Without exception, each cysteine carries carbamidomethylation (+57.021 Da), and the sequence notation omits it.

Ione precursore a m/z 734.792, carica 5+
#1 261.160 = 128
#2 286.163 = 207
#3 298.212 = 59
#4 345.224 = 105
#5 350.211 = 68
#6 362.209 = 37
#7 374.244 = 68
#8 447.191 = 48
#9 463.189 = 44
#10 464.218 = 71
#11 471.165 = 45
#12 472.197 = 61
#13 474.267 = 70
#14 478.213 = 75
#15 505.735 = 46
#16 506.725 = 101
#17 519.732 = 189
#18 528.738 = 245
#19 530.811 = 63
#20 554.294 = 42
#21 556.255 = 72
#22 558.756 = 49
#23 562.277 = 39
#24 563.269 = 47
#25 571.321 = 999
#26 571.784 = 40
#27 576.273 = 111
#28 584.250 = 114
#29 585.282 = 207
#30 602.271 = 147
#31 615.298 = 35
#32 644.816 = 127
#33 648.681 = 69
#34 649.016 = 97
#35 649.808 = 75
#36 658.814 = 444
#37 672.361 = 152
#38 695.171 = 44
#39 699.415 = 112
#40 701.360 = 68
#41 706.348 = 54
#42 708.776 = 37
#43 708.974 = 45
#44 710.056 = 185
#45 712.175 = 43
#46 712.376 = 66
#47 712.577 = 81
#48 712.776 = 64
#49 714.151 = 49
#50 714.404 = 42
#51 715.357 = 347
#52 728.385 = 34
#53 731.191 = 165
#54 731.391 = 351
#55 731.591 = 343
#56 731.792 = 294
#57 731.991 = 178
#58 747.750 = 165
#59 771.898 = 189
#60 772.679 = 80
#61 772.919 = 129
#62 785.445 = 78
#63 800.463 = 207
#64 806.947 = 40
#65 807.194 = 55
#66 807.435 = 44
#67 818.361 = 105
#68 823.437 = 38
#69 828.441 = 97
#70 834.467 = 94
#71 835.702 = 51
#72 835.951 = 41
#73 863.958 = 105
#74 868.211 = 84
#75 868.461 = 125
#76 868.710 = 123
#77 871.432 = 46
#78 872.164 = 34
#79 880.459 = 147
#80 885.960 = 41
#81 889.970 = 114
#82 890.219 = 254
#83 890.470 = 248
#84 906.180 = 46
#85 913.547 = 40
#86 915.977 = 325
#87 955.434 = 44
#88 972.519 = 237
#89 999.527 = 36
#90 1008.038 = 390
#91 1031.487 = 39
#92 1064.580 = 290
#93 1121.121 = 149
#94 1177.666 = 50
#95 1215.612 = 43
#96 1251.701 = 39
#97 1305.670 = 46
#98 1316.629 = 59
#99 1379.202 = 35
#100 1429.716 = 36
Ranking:
1. ISMDHPHHTLFIILALANANRDEFLTKPEVAR (prob. 99%)
Molecular formula: C165H261N47O46S
Share of listed intensity explained: 76%
Backbone bonds with an ion: 22 of 31
Protein match: Serine-protein kinase ATM (ATM, Q13315)
Residues: 2548-2579
Measured neutral mass: 3668.924 Da
Annotation: 571.321 is y5, 658.814 is b11++, 1008.038 is y18++, 731.391 is prec-NH3^5, 715.357 is b12++, 731.591 is prec-NH3^5 M+1, 915.977 is y16++, 731.792 is prec-NH3^5 M+2, 1064.580 is y19++, 528.738 is b9++, 972.519 is y17++, 286.163 is y5++, 585.282 is b10++, 800.463 is y7, 771.898 is b13++, 519.732 is b9-H2O++, 710.056 is y19+++, 731.991 is prec-NH3^5 M+3, 747.750 is y20+++, 731.191 is prec-H2O^5, 672.361 is y18+++, 1121.121 is y20++, 880.459 is y15++, 261.160 is internal-LF, 584.250 is b5, 699.415 is y6, 576.273 is b10-H2O++, 818.361 is b7, 863.958 is b15++, 345.224 is y3, 649.016 is y17+++ M+1, 828.441 is b14++, 834.467 is y22+++, 712.577 is y31^5 M+2, 785.445 is y21+++, 478.213 is b8++, 649.808 is b11-H2O++, 556.255 is a5, 474.267 is y4, 648.681 is y17+++, 350.211 is y6++, 374.244 is internal-LFI, 712.376 is y31^5 M+1, 712.776 is y31^5 M+3, 530.811 is y9++, 298.212 is internal-ILA, 1316.629 is b11, 706.348 is b12-H2O++, 1177.666 is y21++, 447.191 is b4, 1305.670 is b23++, 471.165 is internal-SMDH, 712.175 is y31^5, 554.294 is y5-NH3, 913.547 is y8, 823.437 is y14++, 362.209 is internal-TLF, 999.527 is y18-NH3++, 1429.716 is b12, 1379.202 is b24++, 872.164 is y23+++

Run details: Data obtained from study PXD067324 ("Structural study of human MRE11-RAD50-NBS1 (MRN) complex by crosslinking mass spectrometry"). The material is from Homo sapiens. Sample details: material: purified recombinant MRN complex with ATM and DNA; strain: Expi293F (expression host); treatment: BS3 crosslinking with 80 bp dsDNA, ATP and ATM; extract: in-gel trypsin digest. Enzymatic digestion was performed using trypsin. Which instrument? Orbitrap Exploris 480. Note that fragments of known charge are reported as if singly charged.